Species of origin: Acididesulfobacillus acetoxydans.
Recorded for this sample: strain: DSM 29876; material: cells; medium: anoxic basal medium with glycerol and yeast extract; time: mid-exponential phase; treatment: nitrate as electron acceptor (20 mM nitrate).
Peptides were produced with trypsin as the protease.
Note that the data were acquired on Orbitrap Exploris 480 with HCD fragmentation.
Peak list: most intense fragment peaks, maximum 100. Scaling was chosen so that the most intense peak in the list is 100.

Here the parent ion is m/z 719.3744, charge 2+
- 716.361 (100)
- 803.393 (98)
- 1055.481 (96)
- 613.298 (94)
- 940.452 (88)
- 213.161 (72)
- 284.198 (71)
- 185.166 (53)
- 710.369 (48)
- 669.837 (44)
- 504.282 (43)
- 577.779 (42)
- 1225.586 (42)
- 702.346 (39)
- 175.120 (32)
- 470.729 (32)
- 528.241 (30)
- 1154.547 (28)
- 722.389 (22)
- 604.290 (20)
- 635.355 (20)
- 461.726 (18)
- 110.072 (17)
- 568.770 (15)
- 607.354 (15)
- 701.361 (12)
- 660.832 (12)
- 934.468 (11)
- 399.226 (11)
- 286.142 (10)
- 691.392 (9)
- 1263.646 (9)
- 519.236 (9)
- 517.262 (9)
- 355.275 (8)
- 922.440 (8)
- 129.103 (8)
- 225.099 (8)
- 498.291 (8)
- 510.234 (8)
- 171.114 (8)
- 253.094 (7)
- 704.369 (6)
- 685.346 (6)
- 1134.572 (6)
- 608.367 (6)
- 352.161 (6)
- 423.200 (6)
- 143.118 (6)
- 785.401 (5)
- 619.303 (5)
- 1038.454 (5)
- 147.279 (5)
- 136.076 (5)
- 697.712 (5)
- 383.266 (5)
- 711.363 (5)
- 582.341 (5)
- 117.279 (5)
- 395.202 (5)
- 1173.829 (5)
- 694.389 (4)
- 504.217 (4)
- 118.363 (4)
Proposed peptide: VLAVDHSPDSLER, high, 99%
PTMs: none
Molecular formula: C61H100N18O22
Calculated monoisotopic mass: 1436.7260 Da
Precursor error: +5.8 ppm
Matched intensity: 88%
Backbone bonds with an ion: 11 of 12
Protein: Prephenate dehydrogenase (DEACI_2592, A0A8S0X5Y1)
Protein positions: 44-56
Neutral mass: 1436.734 Da
Order not shown by the fragments: S10-L11
Peak annotations:
* 175.120 = y1
* 504.282 = y4
* 619.303 = y5
* 716.361 = y6
* 803.393 = y7
* 940.452 = y8
* 470.729 = y8++
* 1055.481 = y9
* 528.241 = y9++
* 1154.547 = y10
* 577.779 = y10++
* 1225.586 = y11
* 613.298 = y11++
* 669.837 = y12++
* 213.161 = b2
* 284.198 = b3
* 383.266 = b4
* 498.291 = b5
* 635.355 = b6
* 722.389 = b7
* 934.468 = b9
* 1134.572 = b11
* 922.440 = y8-H2O
* 461.726 = y8-H2O++
* 1038.454 = y9-NH3
* 519.236 = y9-H2O++
* 568.770 = y10-H2O++
* 604.290 = y11-H2O++
* 660.832 = y12-H2O++
* 704.369 = b7-H2O
* 185.166 = a2
* 355.275 = a4
* 694.389 = a7
* 710.369 = prec-H2O++
* 143.118 = int. AV-CO
* 171.114 = int. AV
* 225.099 = int. HS
* 253.094 = int. DH
* 286.142 = int. AVD
* 352.161 = int. VDH
* 399.226 = int. LAVD
* 423.200 = int. AVDH
* 110.072 = immonium H